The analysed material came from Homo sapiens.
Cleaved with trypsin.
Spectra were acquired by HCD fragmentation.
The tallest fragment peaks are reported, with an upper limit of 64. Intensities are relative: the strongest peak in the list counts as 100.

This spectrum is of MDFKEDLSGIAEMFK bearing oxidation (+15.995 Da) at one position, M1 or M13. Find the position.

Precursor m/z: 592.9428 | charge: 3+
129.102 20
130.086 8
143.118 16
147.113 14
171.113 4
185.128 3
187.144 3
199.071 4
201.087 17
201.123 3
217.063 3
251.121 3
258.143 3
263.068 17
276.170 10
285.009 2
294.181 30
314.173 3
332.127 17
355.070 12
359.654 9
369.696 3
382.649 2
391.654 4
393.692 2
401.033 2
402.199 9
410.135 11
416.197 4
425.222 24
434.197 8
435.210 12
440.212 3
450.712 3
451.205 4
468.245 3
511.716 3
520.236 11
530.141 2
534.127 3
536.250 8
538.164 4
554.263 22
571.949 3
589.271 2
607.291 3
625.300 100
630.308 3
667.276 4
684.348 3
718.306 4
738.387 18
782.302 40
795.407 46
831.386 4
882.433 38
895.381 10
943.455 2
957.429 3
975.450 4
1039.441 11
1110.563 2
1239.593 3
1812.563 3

The location is M1: M[+15.9949]DFKEDLSGIAEMFK. Judged by y5 at 625.300, b6 at 782.302 and y7 at 795.407, the fit is to M1 and not to M13.

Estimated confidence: confident
Marked peaks:
129.102	y1-H2O
130.086	y1-NH3
143.118	internal GI-CO
147.113	y1
171.113	internal GI
185.128	internal IA
199.071	b2-CH4SO
201.087	internal AE
201.123	internal LS
258.143	internal KE
263.068	b2
276.170	y2-H2O
294.181	y2
314.173	internal IAE
332.127	internal AEM
369.696	y6^2+
382.649	b6-H2O^2+
391.654	b6^2+
410.135	b3
425.222	y3
511.716	b9-NH3^2+
536.250	y4-H2O
554.263	y4
607.291	y5-H2O
625.300	y5
667.276	b5
684.348	y12^2+
718.306	b6-CH4SO
738.387	y6
782.302	b6
795.407	y7
831.386	b7-CH4SO
882.433	y8
895.381	b7
1039.441	b9
1239.593	y11